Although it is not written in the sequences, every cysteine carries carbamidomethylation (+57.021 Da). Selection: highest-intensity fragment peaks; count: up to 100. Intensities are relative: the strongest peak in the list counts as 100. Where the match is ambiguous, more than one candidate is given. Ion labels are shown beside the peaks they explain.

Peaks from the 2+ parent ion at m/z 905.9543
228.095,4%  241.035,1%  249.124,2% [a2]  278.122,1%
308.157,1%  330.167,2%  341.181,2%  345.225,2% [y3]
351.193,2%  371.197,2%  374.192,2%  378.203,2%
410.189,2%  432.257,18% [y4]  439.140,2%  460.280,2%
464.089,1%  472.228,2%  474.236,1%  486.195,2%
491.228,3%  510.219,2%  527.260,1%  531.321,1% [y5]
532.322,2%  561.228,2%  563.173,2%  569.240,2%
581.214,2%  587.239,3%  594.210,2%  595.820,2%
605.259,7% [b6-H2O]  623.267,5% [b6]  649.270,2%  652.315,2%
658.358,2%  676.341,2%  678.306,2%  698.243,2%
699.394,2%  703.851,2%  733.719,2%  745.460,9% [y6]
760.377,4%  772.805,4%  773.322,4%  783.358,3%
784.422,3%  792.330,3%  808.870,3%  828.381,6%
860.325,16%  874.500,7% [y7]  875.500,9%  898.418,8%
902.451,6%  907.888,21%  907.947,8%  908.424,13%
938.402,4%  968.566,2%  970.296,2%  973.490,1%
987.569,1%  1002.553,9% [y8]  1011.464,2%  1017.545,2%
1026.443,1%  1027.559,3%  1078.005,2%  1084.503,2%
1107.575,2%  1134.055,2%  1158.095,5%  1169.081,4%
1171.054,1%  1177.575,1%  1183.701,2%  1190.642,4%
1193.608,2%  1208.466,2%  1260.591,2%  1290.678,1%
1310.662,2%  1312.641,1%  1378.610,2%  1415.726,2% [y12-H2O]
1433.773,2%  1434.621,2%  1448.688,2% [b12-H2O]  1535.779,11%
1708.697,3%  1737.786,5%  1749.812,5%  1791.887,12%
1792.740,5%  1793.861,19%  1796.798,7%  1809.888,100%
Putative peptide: EFTGSTWQEK(hib)VSAVR, 0.40

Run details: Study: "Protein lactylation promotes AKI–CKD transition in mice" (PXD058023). Organism(s): Mus musculus. Sample details: material: kidney. The sample was digested using trypsin. Instrument: timsTOF Pro. Where isotope peaks gave a fragment's charge, it was converted to its singly charged m/z.